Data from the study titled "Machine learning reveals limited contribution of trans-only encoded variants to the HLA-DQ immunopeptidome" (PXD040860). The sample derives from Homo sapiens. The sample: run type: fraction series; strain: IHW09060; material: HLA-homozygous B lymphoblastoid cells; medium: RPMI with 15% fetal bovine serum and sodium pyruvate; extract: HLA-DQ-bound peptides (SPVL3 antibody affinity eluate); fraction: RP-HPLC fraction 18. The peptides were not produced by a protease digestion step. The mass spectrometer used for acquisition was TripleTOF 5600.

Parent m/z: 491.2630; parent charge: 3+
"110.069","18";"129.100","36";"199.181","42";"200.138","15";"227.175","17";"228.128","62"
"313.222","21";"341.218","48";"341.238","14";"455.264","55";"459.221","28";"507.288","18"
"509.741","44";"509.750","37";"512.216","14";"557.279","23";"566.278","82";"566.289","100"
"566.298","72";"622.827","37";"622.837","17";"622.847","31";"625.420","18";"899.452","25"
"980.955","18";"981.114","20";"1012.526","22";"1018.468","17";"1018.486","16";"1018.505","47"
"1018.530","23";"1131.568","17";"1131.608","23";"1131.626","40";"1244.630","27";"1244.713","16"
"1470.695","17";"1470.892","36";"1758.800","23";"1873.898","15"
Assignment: QVLITASDSGSPPLS (prob. 75%); or none of these (prob. 25%)
Measured neutral mass: 1470.767 Da
Peak assignments:
a2: 200.138
b2: 228.128
a3: 313.222
b3: 341.218
y6: 557.279
y11: 1018.468
y12: 1131.568
y13: 1244.630